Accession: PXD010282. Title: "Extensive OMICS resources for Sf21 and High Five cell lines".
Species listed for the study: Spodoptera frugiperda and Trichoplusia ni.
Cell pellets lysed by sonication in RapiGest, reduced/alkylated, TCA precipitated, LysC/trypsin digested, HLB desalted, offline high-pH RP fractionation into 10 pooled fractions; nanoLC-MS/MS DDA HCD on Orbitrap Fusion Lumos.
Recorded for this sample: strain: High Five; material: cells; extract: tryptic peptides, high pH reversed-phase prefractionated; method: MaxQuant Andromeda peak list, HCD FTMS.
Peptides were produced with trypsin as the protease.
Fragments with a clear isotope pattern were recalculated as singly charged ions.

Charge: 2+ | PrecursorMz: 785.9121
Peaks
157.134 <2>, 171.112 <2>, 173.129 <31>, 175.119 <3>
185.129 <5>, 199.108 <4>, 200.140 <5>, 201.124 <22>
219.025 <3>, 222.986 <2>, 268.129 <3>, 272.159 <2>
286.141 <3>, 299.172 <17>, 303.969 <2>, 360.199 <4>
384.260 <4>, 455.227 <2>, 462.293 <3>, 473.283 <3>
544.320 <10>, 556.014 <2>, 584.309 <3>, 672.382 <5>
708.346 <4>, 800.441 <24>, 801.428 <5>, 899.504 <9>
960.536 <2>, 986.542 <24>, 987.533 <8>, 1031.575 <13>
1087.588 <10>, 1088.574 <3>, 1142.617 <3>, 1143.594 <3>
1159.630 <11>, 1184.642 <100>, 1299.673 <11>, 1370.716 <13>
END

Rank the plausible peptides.
SIADPTSVQQAINAR 99%

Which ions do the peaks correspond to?
mz,ion
175.12,y1
360.20,y3
473.28,y4
544.32,y5
672.38,y6
800.44,y7
899.50,y8
986.54,y9
1087.59,y10
1184.64,y11
1299.67,y12
1370.72,y13
201.12,b2
272.16,b3
584.31,y11-NH3^2
173.13,a2
157.13,internal IA-CO
171.11,internal PT-CO
185.13,internal IA
199.11,internal PT
268.13,internal PTS-H2O
286.14,internal PTS
299.17,internal AIN

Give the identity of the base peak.
m/z 1184.642 = y11; the last 11 residues (PTSVQQAINAR), charge 1+.

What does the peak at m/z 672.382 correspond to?
You are looking at y6 at m/z 672.382, which corresponds to the last 6 residues (QAINAR), charge 1+.

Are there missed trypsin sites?
Count: 0.

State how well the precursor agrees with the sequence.
The expected m/z is 785.9128, making the error -0.9 ppm.